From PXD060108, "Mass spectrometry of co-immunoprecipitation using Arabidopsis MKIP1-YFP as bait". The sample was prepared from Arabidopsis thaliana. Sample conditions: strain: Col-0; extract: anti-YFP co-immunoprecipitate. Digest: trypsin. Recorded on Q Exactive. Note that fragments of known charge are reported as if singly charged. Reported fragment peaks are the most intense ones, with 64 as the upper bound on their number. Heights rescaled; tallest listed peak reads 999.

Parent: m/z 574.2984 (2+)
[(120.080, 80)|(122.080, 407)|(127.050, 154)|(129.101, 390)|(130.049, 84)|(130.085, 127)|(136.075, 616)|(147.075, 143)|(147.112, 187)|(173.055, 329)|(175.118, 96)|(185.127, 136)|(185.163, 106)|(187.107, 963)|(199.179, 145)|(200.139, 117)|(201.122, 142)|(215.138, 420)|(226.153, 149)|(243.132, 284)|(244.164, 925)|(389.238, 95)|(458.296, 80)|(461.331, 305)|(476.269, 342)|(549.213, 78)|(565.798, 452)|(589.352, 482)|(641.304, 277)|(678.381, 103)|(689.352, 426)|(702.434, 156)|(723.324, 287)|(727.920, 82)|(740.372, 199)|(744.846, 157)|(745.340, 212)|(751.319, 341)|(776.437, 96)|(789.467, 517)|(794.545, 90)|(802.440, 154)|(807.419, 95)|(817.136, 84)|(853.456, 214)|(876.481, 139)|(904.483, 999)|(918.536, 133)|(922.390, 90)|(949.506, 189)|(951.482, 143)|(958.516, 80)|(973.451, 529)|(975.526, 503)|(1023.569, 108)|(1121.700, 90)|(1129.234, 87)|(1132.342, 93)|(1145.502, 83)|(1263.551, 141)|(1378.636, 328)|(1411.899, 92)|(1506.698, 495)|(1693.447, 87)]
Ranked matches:
  GDADSLLSLEK | 0.99
Modified residues: none
Formula: C48H82N12O20
Precursor error: +4.7 ppm
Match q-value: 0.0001
Protein: Photosynthetic NDH subunit of subcomplex B 1, chloroplastic (PNSB1, Q9S9N6)
Residues: 323-333
Organism: Arabidopsis thaliana
Measured neutral mass: 1146.582 Da
Peak annotations: y1-18 at 129.101, y1-17 at 130.085, y1 at 147.112, b2 at 173.055, y3 at 389.238, y4 at 476.269, y5 at 589.352, y6 at 702.434, y7 at 789.467, y8 at 904.483, y9 at 975.526